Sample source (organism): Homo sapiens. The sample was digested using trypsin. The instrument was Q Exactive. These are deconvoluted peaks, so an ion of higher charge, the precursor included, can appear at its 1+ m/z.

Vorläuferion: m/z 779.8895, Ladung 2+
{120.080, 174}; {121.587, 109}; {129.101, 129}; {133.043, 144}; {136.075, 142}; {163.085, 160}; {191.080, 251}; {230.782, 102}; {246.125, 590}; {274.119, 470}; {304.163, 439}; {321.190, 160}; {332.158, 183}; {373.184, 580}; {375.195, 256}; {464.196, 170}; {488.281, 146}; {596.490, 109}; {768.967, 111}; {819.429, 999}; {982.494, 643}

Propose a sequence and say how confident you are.
(+43.01)-FIC(+57.02)IYPAYLNNK
Conf.: good

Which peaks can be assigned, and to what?
immonium F at 120.080; y1-H2O at 129.101; immonium C(cam) at 133.043; immonium Y at 136.075; a1 at 163.085; b1 at 191.080; int IC(+57.02)-CO at 246.125; int IC(+57.02) at 274.119; b2 at 304.163; int YPA at 332.158; y3 at 375.195; b3 at 464.196; y4 at 488.281; y7 at 819.429; y8 at 982.494

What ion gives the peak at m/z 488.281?
At m/z 488.281 the ion is y4, which denotes the last 4 residues (LNNK), charge 1+.